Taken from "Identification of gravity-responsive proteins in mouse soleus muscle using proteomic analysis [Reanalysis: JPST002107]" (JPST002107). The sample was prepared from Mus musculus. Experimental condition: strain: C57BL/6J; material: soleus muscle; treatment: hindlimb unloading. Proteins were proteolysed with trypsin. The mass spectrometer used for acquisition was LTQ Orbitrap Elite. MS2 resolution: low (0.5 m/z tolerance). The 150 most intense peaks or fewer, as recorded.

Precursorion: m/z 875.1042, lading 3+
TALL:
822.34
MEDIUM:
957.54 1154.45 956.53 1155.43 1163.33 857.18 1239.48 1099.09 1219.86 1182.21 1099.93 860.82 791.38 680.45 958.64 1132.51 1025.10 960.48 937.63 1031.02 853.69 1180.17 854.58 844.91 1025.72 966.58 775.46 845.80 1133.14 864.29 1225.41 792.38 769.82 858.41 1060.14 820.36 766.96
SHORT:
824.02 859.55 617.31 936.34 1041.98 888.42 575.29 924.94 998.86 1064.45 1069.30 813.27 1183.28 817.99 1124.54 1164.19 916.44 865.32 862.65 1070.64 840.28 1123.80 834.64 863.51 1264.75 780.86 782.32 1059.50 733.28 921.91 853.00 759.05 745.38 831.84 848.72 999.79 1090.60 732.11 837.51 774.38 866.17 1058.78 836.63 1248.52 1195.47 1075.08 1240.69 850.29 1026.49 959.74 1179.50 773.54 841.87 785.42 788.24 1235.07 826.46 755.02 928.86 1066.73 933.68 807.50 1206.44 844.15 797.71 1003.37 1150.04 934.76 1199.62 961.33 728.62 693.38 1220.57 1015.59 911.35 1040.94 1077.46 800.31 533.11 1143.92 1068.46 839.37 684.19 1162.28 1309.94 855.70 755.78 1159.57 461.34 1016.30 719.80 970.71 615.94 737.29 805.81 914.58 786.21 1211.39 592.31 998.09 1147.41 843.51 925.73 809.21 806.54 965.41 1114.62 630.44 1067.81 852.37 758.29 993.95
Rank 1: K(+57.02)IQHELEEAEERADIAESQVNK [very low] / (+57.02)-KIQHELEEAEERADIAESQVNK [very low] / (+57.02)-KLQHELEEAEERADIAESQVNK [very low] / KIQHELE(+57.02)EAEERADIAESQVNK [very low]
Measured neutral mass: 2622.291 Da
Annotated peaks for the first candidate: 575.29 y5, 680.45 y12^2, 693.38 b5, 775.46 y7 or b12^2, 806.54 b6, 844.91 y15^2, 888.42 y8, 924.94 b15^2, 960.48 b16^2, 1025.10 b17^2, 1064.45 b8, 1099.09 y19^2, 1132.51 b19^2, 1163.33 y20^2, 1182.21 b20^2, 1219.86 y21^2, 1239.48 b21^2